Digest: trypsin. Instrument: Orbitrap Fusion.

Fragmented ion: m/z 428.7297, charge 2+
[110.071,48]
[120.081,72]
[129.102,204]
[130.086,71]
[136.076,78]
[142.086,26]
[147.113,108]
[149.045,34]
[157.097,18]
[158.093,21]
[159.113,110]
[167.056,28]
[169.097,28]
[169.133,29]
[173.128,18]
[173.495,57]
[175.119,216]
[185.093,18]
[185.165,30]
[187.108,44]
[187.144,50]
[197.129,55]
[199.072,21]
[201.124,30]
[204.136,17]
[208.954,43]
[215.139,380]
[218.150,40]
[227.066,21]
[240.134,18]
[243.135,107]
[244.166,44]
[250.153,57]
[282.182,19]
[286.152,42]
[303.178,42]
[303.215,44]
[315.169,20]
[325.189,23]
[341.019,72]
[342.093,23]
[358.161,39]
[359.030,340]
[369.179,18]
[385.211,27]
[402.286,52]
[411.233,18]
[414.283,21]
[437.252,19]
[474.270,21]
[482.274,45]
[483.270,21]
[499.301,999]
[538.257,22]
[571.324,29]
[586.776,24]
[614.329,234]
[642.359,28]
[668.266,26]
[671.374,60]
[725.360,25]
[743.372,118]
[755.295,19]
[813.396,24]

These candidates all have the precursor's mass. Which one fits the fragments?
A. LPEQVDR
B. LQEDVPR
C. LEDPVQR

LEDPVQR (C). The number of matched b and y ions is 2 for A, 2 for B and 8 for C.

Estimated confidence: high
Peak labels: {"y1-NH3": 158.093, "PV-CO internal": 169.133, "y1": 175.119, "PV internal": 197.129, "a2": 215.139, "b2": 243.135, "y4++": 250.153, "y2-NH3": 286.152, "y2": 303.178, "PVQ internal": 325.189, "b3": 358.161, "y4-NH3": 482.274, "y4": 499.301, "y5": 614.329, "y6-H2O": 725.360, "y6": 743.372}